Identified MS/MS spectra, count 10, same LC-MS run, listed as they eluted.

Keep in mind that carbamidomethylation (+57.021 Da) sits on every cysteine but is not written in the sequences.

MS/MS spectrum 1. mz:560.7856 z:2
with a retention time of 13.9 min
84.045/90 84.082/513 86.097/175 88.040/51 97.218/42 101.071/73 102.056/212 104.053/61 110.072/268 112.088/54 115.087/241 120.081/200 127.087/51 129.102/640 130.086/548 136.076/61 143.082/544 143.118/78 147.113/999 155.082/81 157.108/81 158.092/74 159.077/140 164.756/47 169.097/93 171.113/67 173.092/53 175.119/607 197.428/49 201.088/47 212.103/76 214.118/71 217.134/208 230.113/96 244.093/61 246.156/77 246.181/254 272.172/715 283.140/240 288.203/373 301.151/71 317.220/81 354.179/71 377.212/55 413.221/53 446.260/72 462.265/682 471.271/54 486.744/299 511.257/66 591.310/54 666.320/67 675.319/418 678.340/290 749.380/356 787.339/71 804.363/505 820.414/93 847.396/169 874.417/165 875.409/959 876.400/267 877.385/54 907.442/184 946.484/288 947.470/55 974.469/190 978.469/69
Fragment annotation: 175.119 y(1) | 288.203 y(2) | 591.310 y(5) | 678.340 y(6) | 749.380 y(7) | 820.414 y(8) | 907.442 y(9) | 143.082 b(2) | 214.118 b(3) | 301.151 b(4) | 157.108 y(1)-H2O | 158.092 y(1)-NH3 | 283.140 b(4)-H2O | 354.179 b(5)-H2O | 115.087 a(2) | 212.103 AAS-H2O internal | 230.113 AAS internal | 86.097 imm(L/I) | 88.040 imm(D) | 112.088 imm(R-NH3)
Proposed peptides:
* AAASAASSTDLR (prob. 99%)
Elemental formula: C44H77N15O19
Calculated monoisotopic mass: 1119.5520 Da
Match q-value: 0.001
Source protein: Conserved domain protein (MXAN_1732, Q1DBJ1)
Protein positions: 623-634
Measured neutral mass: 1119.557 Da

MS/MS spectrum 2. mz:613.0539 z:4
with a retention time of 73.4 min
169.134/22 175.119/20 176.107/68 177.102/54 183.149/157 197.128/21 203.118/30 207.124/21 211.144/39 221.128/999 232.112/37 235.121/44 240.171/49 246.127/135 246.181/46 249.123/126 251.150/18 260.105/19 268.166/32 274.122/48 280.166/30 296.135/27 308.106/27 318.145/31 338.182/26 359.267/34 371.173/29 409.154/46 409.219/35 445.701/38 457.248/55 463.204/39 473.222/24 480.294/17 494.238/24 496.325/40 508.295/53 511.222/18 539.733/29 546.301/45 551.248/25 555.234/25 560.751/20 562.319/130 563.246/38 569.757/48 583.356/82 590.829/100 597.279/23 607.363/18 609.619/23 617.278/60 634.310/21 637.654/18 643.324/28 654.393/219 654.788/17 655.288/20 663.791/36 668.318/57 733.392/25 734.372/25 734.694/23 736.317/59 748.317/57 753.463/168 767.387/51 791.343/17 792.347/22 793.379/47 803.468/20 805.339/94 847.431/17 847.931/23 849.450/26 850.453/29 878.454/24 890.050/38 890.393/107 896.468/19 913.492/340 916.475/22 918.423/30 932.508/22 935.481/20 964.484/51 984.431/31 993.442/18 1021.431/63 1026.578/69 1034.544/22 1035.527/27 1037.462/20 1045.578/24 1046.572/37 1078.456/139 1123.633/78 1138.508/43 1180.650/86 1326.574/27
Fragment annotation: 246.181 y(2) | 359.267 y(3) | 496.325 y(4) | 583.356 y(5) | 654.393 y(6) | 753.463 y(7) | 913.492 y(8) | 457.248 y(8)++ | 1026.578 y(9) | 1123.633 y(10) | 562.319 y(10)++ | 1180.650 y(11) | 590.829 y(11)++ | 733.392 y(14)++ | 847.431 y(18)++ | 964.484 y(20)++ | 643.324 y(20)+++ | 734.372 y(22)+++ | 249.123 b(2) | 409.154 b(3) | 984.431 b(10) | 1138.508 b(12) | 569.757 b(12)++ | 1326.574 b(14) | 663.791 b(14)++ | 896.468 y(8)-NH3 | 560.751 b(12)-H2O++ | 654.788 b(14)-H2O++ | 221.128 a(2) | 183.149 IP-CO internal | 207.124 PH-CO internal | 211.144 IP internal | 232.112 CV-CO internal | 235.121 PH internal | 246.127 CI-CO internal | 251.150 HL internal | 260.105 CV internal | 268.166 GPI internal | 274.122 CI internal | 296.135 ASH internal | 308.106 FC internal | 338.182 SHL internal | 371.173 CIP internal | 409.219 ASHL internal | 463.204 PHGGGG internal | 655.288 b(14)-H2O++ iso1 | 847.931 y(18)++ iso1
Proposed peptides:
* TFCIPHGGGGPGMGPICVASHLVK (prob. 99%)
Elemental formula: C107H169N31O29S3
Calculated monoisotopic mass: 2448.1865 Da
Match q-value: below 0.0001
Source protein: Glycine dehydrogenase (decarboxylating) (gcvP, Q1D7X2)
Protein positions: 712-735
Measured neutral mass: 2448.186 Da

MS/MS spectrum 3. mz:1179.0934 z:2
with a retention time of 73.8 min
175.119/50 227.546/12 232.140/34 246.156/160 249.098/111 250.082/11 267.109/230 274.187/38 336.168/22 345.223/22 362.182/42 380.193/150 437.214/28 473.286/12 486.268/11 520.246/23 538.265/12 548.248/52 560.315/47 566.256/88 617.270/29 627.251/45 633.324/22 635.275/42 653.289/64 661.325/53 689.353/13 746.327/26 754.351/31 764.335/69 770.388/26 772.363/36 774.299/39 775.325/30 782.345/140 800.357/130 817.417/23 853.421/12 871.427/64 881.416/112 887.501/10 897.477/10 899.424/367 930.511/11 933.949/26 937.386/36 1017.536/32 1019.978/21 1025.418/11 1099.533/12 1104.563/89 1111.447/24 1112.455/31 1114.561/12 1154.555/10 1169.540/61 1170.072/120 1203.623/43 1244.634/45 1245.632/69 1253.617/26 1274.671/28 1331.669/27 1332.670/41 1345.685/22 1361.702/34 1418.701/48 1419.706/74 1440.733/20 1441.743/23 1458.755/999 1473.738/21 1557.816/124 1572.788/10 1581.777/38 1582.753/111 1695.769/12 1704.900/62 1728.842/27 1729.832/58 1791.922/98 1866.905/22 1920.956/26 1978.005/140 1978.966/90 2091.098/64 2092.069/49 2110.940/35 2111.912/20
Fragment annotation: 175.119 y(1) | 232.140 y(2) | 345.223 y(3) | 473.286 y(5) | 560.315 y(6) | 689.353 y(7) | 817.417 y(8) | 1017.536 y(10) | 1104.563 y(11) | 1203.623 y(12) | 1274.671 y(13) | 1361.702 y(14) | 1458.755 y(15) | 1557.816 y(16) | 1704.900 y(17) | 1791.922 y(18) | 1920.956 y(19) | 1114.561 y(22)++ | 267.109 b(2) | 380.193 b(3) | 437.214 b(4) | 566.256 b(5) | 653.289 b(6) | 800.357 b(7) | 899.424 b(8) | 1154.555 b(11) | 1253.617 b(12) | 1440.733 y(15)-H2O | 249.098 b(2)-H2O | 362.182 b(3)-H2O | 548.248 b(5)-H2O | 635.275 b(6)-H2O | 782.345 b(7)-H2O | 881.416 b(8)-H2O | 933.949 b(18)-H2O++ | 538.265 a(5) | 772.363 a(7) | 871.427 a(8) | 1441.743 y(15)-H2O iso1
Proposed peptides:
* EHIGESFVPSAVSSLQESGALGR (prob. 99%)
Elemental formula: C101H161N29O36
Calculated monoisotopic mass: 2356.1659 Da
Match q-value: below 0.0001
Source protein: Tryptophan halogenase (MXAN_1285, Q1DCT1)
Protein positions: 66-88
Measured neutral mass: 2356.172 Da

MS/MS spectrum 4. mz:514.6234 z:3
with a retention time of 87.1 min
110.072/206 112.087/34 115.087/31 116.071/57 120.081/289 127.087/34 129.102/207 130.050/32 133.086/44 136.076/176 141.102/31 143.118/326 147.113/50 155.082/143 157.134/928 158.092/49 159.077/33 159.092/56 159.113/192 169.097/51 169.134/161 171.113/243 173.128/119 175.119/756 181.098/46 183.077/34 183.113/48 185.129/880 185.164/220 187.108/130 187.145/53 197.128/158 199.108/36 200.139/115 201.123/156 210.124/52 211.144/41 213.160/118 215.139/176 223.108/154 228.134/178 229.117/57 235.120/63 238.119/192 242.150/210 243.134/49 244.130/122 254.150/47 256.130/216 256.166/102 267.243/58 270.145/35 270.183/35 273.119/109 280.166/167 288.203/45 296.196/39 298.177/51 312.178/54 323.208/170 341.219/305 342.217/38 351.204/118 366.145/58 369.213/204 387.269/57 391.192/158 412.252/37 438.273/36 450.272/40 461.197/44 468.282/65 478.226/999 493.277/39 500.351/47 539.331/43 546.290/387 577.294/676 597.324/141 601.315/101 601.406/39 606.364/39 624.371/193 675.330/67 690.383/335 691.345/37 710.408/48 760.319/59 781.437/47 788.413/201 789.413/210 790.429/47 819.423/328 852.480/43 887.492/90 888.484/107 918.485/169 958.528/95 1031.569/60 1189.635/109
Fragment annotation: 175.119 y(1) | 391.192 y(3) | 478.226 y(4) | 577.294 y(5) | 690.383 y(6) | 819.423 y(7) | 918.485 y(8) | 1031.569 y(9) | 1189.635 y(11) | 185.129 b(2) | 256.166 b(3) | 624.371 b(7) | 852.480 b(9) | 158.092 y(1)-NH3 | 273.119 y(2)-NH3 | 461.197 y(4)-NH3 | 493.277 b(6)-H2O | 606.364 b(7)-H2O | 157.134 a(2) | 127.087 PG-CO internal | 141.102 AP-CO internal | 155.082 PG internal | 159.077 GT internal | 159.113 VS-CO internal | 169.097 AP internal | 185.164 LV-CO internal | 187.108 VS internal | 187.145 TL-CO internal | 197.128 TL-H2O internal | 201.123 VE-CO internal | 213.160 LV internal | 215.139 TL internal | 229.117 VE internal | 238.119 PGT-H2O internal | 243.134 EL internal | 256.130 PGT internal | 369.213 PGTL internal | 468.282 PGTLV internal | 597.324 PGTLVE internal | 112.087 imm(R-NH3)
Proposed peptides:
* ALAPGTLVELVSTDR (prob. 99%)
Elemental formula: C67H116N18O23
Calculated monoisotopic mass: 1540.8461 Da
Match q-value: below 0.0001
Source protein: UPF0033 domain-containing protein (MXAN_3207, Q1D7G5)
Protein positions: 27-41
Measured neutral mass: 1540.848 Da
Looks chimeric with: QVIPVTVSVGLAVLEPHHR, charge 4, m/z 513.55; its peaks: 228.134 b(2) | 312.178 y(2) | 341.219 b(3) | 438.273 b(4) | 546.290 y(4) | 675.330 y(5) | 788.413 y(6) | 958.528 y(8)

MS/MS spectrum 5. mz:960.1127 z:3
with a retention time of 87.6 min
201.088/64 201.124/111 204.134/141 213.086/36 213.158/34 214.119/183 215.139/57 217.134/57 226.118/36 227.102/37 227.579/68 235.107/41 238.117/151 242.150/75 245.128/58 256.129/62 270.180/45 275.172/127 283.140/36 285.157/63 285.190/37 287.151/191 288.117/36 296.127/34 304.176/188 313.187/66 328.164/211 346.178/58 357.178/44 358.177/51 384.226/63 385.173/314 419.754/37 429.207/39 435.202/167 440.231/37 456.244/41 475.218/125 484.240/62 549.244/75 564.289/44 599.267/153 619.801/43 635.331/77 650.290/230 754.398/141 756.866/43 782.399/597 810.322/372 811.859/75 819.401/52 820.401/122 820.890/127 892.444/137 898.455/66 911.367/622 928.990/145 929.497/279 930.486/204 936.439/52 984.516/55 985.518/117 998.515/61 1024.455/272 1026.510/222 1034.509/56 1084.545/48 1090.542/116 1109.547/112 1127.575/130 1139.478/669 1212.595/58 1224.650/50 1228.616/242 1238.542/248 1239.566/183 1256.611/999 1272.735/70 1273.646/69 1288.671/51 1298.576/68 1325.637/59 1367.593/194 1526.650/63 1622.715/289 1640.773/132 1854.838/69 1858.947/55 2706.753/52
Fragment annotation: 204.134 y(2) | 275.172 y(3) | 435.202 y(4) | 549.244 y(5) | 650.290 y(6) | 810.322 y(7) | 911.367 y(8) | 1024.455 y(9) | 1139.478 y(10) | 1238.542 y(11) | 1367.593 y(12) | 1622.715 y(15) | 811.859 y(15)++ | 304.176 b(2) | 635.331 b(5) | 782.399 b(6) | 440.231 b(7)++ | 1026.510 b(8) | 1127.575 b(9) | 564.289 b(9)++ | 1256.611 b(10) | 1640.773 b(14) | 820.890 b(14)++ | 287.151 b(2)-NH3 | 1109.547 b(9)-H2O | 619.801 b(10)-H2O++ | 754.398 a(6) | 1228.616 a(10) | 201.088 AE internal | 215.139 IT internal | 217.134 FP-CO internal | 227.102 EP internal | 235.107 SF internal | 238.117 PSA-H2O internal | 245.128 FP internal | 256.129 PSA internal | 288.117 SAE internal | 328.164 PFT-H2O internal | 346.178 PFT internal | 385.173 EPSA internal | 475.218 PFTE internal | 484.240 PSAEV internal | 599.267 PSAEVD internal
Proposed peptides:
* FRPSFFPFTEPSAEVDITCTNCAGK (prob. 99%)
Elemental formula: C128H188N32O40S2
Calculated monoisotopic mass: 2877.3102 Da
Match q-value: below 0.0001
Source protein: Phenylalanine--tRNA ligase alpha subunit (pheS, Q1D6E0)
Protein positions: 255-279
Measured neutral mass: 2877.316 Da

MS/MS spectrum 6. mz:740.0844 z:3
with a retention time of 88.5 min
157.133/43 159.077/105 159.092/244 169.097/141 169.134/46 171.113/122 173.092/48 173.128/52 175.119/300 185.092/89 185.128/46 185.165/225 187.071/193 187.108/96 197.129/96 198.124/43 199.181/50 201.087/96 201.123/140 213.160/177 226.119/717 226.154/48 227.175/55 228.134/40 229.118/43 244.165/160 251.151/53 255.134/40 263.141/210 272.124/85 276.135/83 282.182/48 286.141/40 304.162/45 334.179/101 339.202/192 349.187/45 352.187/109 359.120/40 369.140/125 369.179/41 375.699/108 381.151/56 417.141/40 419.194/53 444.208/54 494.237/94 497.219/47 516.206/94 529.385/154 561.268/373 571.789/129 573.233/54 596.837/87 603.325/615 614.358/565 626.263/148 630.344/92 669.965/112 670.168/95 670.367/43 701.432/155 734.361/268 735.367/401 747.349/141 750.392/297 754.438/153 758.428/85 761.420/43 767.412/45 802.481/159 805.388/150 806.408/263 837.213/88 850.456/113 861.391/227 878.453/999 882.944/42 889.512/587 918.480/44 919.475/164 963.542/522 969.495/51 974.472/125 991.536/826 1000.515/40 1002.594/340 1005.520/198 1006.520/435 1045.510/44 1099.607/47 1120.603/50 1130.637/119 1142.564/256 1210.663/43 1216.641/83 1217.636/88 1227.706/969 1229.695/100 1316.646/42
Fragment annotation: 529.385 y(4) | 701.432 y(6) | 802.481 y(7) | 889.512 y(8) | 1002.594 y(9) | 1227.706 y(11) | 614.358 y(11)++ | 603.325 b(5) | 750.392 b(6) | 375.699 b(6)++ | 878.453 b(7) | 991.536 b(8) | 1216.641 b(10) | 850.456 a(7) | 963.542 a(8) | 286.141 GDI internal | 339.202 QIP internal | 1217.636 b(10) iso1
Proposed peptides:
* RLFADFQIPQISTGDILRK (prob. 99%)
Elemental formula: C101H164N28O28
Calculated monoisotopic mass: 2217.2270 Da
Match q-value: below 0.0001
Source protein: Adenylate kinase (adk, Q1D754)
Protein positions: 19-37
Measured neutral mass: 2217.231 Da

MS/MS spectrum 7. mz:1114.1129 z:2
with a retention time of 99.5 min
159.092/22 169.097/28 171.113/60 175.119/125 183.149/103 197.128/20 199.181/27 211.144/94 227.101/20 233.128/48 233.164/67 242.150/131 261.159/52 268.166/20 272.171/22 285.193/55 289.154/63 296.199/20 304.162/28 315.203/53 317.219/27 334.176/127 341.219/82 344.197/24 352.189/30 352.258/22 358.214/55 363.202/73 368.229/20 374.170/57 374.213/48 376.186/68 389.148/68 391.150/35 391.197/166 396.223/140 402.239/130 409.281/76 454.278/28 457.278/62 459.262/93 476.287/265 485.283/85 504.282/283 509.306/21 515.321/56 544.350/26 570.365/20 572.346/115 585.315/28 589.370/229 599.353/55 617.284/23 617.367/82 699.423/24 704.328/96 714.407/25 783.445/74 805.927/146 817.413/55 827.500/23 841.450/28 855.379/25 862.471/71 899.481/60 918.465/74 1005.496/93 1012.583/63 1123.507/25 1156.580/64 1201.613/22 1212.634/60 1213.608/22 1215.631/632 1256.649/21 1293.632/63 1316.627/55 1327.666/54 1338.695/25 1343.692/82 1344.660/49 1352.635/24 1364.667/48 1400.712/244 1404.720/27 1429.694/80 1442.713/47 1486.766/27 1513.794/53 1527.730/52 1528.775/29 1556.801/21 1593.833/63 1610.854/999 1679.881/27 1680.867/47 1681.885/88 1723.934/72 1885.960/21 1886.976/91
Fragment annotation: 175.119 y(1) | 374.213 y(3) | 704.328 y(7) | 817.413 y(8) | 918.465 y(9) | 1005.496 y(10) | 1215.631 y(12) | 1343.692 y(13) | 1400.712 y(14) | 1513.794 y(15) | 1610.854 y(16) | 805.927 y(16)++ | 1723.934 y(17) | 862.471 y(17)++ | 171.113 b(2) | 341.219 b(4) | 504.282 b(5) | 617.367 b(6) | 827.500 b(8) | 1012.583 b(10) | 1593.833 y(16)-NH3 | 599.353 b(6)-H2O | 476.287 a(5) | 589.370 a(6) | 183.149 LP-CO internal | 211.144 LP internal | 268.166 PLG internal | 334.176 LGY internal | 391.197 GLGY internal | 396.223 PLGQ internal
Proposed peptides:
* LGLGYLPLGQPLSTLSGGEAQR (prob. 99%)
Elemental formula: C99H163N27O31
Calculated monoisotopic mass: 2226.2008 Da
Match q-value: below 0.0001
Source protein: UvrABC system protein A (uvrA, Q1D9R5)
Protein positions: 795-816
Measured neutral mass: 2226.211 Da

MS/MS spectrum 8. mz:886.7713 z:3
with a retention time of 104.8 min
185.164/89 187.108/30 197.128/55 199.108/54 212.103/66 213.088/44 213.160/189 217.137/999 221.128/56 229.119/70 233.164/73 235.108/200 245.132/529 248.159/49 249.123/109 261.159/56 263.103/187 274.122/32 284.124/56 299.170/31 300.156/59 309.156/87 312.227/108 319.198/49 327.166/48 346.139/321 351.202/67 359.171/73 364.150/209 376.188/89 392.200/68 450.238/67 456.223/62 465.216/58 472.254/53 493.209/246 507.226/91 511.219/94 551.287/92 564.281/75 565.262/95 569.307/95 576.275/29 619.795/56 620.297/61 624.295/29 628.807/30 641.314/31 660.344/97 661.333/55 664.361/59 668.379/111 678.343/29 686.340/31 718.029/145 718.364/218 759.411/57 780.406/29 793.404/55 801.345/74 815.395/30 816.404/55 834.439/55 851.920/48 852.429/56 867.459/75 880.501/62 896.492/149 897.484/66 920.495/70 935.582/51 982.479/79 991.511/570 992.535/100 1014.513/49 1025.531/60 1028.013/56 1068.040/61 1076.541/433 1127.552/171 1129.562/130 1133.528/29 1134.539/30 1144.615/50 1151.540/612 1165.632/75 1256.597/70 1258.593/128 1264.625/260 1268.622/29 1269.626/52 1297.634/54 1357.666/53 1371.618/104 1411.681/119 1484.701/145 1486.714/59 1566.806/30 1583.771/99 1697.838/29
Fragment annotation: 248.159 y(2) | 319.198 y(3) | 450.238 y(4) | 565.262 y(5) | 678.343 y(6) | 1127.552 y(10) | 564.281 y(10)++ | 1256.597 y(11) | 628.807 y(11)++ | 1371.618 y(12) | 1484.701 y(13) | 1583.771 y(14) | 1028.013 y(18)++ | 1076.541 y(19)++ | 245.132 b(2) | 392.200 b(3) | 507.226 b(4) | 660.344 y(6)-H2O | 456.223 y(8)-H2O++ | 619.795 y(11)-H2O++ | 217.137 a(2) | 309.156 PPN internal | 359.171 PNF internal | 376.188 LFD internal | 472.254 PNFL internal | 569.307 PPNFL internal | 668.379 PPNFLV internal | 620.297 y(11)-H2O++ iso1
Proposed peptides:
* MLFDPPNFLVLDEPTNHLDMATK (prob. 99%)
Elemental formula: C120H184N28O36S2
Calculated monoisotopic mass: 2657.2869 Da
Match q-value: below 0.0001
Source protein: Probable ATP-binding protein YbiT (MXAN_0622, Q1DEN3)
Protein positions: 456-478
Measured neutral mass: 2657.292 Da

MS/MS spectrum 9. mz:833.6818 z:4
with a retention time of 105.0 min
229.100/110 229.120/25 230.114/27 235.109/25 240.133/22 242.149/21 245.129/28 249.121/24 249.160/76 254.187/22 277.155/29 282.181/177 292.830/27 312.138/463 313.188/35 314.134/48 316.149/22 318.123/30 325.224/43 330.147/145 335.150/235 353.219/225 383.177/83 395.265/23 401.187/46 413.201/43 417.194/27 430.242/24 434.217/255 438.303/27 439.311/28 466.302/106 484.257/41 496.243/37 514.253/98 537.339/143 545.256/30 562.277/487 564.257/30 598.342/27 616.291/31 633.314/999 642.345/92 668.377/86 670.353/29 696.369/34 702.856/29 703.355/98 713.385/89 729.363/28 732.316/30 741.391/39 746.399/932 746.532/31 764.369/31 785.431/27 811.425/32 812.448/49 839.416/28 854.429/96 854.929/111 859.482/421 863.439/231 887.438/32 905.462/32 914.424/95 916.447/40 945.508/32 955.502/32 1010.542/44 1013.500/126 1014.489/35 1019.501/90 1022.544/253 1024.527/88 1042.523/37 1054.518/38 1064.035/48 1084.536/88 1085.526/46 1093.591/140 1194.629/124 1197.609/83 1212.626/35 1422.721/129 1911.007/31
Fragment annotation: 335.150 y(2) | 434.217 y(3) | 562.277 y(4) | 633.314 y(5) | 746.399 y(6) | 859.482 y(7) | 430.242 y(7)++ | 1022.544 y(8) | 1093.591 y(9) | 1194.629 y(10) | 1422.721 y(12) | 282.181 b(3) | 353.219 b(4) | 466.302 b(5) | 537.339 b(6) | 668.377 b(7) | 1197.609 b(12) | 955.502 b(19)++ | 318.123 y(2)-NH3 | 417.194 y(3)-NH3 | 545.256 y(4)-NH3 | 616.291 y(5)-NH3 | 702.856 y(12)-H2O++ | 703.355 y(12)-NH3++ | 254.187 a(3) | 325.224 a(4) | 229.100 PM internal | 229.120 EV internal | 235.109 AY internal | 240.133 APA internal | 249.160 YL-CO internal | 277.155 YL internal | 312.138 TPM-H2O internal | 313.188 KPS internal | 314.134 PSE internal | 316.149 SEV internal | 330.147 TPM internal | 401.187 PMTA internal | 413.201 PSEV internal | 484.257 PALAM internal | 514.253 PSEVT internal
Proposed peptides:
* IAPALAMGNCVVAKPSEVTPMTAYLLAQVCR (prob. 99%)
Elemental formula: C145H243N39O42S4
Calculated monoisotopic mass: 3330.6961 Da
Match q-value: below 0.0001
Source protein: 2-aminomuconic semialdehyde dehydrogenase (MXAN_0921, Q1DDU1)
Protein positions: 160-190
Measured neutral mass: 3330.698 Da

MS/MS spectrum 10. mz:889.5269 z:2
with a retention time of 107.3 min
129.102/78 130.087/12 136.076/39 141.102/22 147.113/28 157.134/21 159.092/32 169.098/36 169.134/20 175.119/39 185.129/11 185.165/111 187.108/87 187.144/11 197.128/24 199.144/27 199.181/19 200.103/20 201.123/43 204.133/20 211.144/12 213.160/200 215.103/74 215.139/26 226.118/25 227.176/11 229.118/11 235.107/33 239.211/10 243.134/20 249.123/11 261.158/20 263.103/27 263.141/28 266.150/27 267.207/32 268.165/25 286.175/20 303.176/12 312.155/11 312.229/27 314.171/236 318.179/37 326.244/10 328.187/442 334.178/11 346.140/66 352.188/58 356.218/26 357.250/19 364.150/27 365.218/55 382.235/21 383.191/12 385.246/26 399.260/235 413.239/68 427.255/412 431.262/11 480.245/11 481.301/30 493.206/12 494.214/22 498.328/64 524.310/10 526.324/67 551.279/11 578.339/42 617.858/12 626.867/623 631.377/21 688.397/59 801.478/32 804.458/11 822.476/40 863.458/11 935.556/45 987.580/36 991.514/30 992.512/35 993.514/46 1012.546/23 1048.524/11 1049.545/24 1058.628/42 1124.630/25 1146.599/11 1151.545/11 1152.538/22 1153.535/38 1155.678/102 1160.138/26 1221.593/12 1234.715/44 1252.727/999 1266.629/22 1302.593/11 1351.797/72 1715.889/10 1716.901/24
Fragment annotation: 147.113 y(1) | 204.133 y(2) | 261.158 y(3) | 318.179 y(4) | 431.262 y(5) | 631.377 y(7) | 688.397 y(8) | 801.478 y(9) | 987.580 y(11) | 1058.628 y(12) | 1155.678 y(13) | 578.339 y(13)++ | 1252.727 y(14) | 626.867 y(14)++ | 1351.797 y(15) | 213.160 b(2) | 328.187 b(3) | 427.255 b(4) | 526.324 b(5) | 1234.715 b(13) | 129.102 y(1)-H2O | 130.087 y(1)-NH3 | 187.108 y(2)-NH3 | 617.858 y(14)-H2O++ | 185.165 a(2) | 399.260 a(4) | 498.328 a(5) | 141.102 PA-CO internal | 169.098 PA internal | 169.134 VP-CO internal | 197.128 VP internal | 199.144 VV internal | 199.181 LL-CO internal | 201.123 SL internal | 215.103 VD internal | 227.176 LL internal | 266.150 PPA internal | 268.165 PAV internal | 314.171 VDV internal | 365.218 VPPA internal | 413.239 VDVV internal
Proposed peptides:
* LVDVVPPAVSLGSLLGGGK (prob. 99%)
Elemental formula: C81H140N20O24
Calculated monoisotopic mass: 1777.0349 Da
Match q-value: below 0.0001
Source protein: ABC transporter, permease protein (MXAN_5698, Q1D0I7)
Protein positions: 60-78
Measured neutral mass: 1777.039 Da

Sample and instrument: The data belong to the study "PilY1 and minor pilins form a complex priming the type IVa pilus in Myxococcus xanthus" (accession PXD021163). organism=Myxococcus xanthus DK 1622. The sample: strain: DK1622 derivative. Proteolysis: trypsin. Measurements were performed with Q Exactive as the instrument.